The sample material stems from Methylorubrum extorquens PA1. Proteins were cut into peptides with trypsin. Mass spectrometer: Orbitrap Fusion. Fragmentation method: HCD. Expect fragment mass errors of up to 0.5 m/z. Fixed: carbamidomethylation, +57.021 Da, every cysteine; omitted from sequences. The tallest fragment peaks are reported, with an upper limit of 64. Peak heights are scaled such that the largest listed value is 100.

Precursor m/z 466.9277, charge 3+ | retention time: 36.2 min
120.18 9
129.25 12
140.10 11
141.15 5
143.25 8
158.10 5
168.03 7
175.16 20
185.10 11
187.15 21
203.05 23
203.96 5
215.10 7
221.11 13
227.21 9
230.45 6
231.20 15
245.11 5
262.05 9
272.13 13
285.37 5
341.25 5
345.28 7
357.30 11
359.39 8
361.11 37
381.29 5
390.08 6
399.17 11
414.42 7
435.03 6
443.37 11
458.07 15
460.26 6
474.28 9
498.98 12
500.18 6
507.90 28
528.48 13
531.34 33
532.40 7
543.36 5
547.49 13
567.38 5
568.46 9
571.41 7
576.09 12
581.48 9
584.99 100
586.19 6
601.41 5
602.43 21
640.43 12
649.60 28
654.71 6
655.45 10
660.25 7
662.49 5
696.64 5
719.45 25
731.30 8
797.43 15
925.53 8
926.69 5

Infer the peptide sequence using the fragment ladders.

Neutral mass 1397.761 Da (precursor m/z 466.9277, 3+).

Start at 19.018 (water plus a proton) and follow the y series from the C-terminus:
y1 175.16: +156.14 = R
y2 262.05: +86.89 = S
y3 361.11: +99.06 = V
y4 474.28: +113.17 = L/I
y5 531.34: +57.06 = G
y6 602.43: +71.09 = A
y7 731.30: +128.87 = E
MH+ - last y ion: 667.47 = an unread stretch

The b series is read from the N-terminus and starts from a proton (1.007):
b2 231.20: +230.19 = possibly D + D, or E + T, or M + V
b? 571.41: +340.21 = an unread stretch
b? 797.43: +226.02 = possibly E + P, or L/I + L/I
b? 925.53: +128.10 = possibly K/Q, or A + G

b 571.41 plus y 731.30 differs from the neutral mass plus two protons by 97.07 = P

Putting the steps together: <230.19><340.21>PEAGLVSR. This is not a full sequence. Leu and Ile weigh the same, so both are written L.

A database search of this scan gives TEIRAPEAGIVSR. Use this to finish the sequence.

230.19: TE, 230.090 by calculation
340.21: IRA, 340.222 by calculation
Peptide mass: 1397.763 Da (calculated).

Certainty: 99%
Matched peaks: 584.99: y11++, 361.11: y3, 531.34: y5, 649.60: y12++, 203.05: a2, 602.43: y6, 175.16: y1, 231.20: b2, 797.43: b7, 528.48: y10++, 640.43: y12-H2O++ or a6, 357.30: y7-H2O++, 399.17: b7++, 474.28: y4, 262.05: y2, 925.53: b9, 731.30: y7, 532.40: y5 13C, 571.41: b5, 158.10: y1-NH3, 926.69: b9 13C, 543.36: a5, 245.11: y2-NH3